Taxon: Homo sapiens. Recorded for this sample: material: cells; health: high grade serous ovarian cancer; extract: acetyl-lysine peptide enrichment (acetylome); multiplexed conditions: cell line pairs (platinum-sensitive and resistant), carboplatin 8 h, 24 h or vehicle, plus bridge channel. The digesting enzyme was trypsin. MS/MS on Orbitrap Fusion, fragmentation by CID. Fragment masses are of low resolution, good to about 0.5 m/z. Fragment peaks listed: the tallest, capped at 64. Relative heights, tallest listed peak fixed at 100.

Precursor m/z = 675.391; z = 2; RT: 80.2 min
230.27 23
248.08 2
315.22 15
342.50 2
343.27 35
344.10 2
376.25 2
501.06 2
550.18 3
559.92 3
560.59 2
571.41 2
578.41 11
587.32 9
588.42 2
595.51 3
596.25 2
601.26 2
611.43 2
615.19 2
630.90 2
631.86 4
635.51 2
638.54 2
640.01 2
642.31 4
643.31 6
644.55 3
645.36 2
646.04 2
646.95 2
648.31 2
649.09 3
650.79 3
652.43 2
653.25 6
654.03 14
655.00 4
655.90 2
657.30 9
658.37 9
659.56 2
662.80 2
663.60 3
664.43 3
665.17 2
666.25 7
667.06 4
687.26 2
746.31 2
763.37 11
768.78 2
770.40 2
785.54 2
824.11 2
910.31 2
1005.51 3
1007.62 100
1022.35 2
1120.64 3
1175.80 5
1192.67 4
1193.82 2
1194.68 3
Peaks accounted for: {"a1": 315.22, "b1": 343.27, "b3": 587.32, "b3 isotope": 588.42, "y5-H2O": 648.31, "y6": 763.37, "b7": 1005.51, "y8": 1007.62, "b8": 1175.80}
Putative peptide: [TMT6plex]-LPFPTGYK[Acetyl]R (prob. 0.99)
Monoisotopic mass: 1348.7706 Da
Backbone bonds with an ion: 4 of 8
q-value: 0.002
Precursor neutral mass: 1348.767 Da
Order not fixed by the main ion series: P2-F3, P4-Y7